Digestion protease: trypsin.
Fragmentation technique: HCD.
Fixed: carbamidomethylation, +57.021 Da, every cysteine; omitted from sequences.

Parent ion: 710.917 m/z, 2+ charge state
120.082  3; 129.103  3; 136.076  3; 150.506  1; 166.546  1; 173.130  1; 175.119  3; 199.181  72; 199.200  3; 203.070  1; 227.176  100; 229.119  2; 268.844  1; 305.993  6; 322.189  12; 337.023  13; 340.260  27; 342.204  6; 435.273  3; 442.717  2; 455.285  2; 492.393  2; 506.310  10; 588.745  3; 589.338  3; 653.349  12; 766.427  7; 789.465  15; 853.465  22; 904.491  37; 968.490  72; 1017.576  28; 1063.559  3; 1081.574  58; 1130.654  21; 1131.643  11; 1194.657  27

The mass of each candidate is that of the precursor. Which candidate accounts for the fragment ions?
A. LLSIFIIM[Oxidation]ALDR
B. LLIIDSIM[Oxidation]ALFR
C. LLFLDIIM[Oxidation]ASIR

B, peptide LLIIDSIM[Oxidation]ALFR. Ion matches (b and y): 3 for A, 12 for B and 3 for C.

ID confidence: 99%
Annotation: {"y1": 175.119, "y2": 322.189, "y3": 435.273, "y4": 506.310, "y5": 653.349, "y6": 766.427, "y7": 853.465, "y8": 968.490, "y9": 1081.574, "y10": 1194.657, "b2": 227.176, "b3": 340.260, "y7-64": 789.465, "y8-64": 904.491, "y9-64": 1017.576, "y9-18": 1063.559, "y10-64": 1130.654, "a2": 199.181, "ID internal": 229.119, "IID internal": 342.204, "LIID internal": 455.285, "F immonium": 120.082}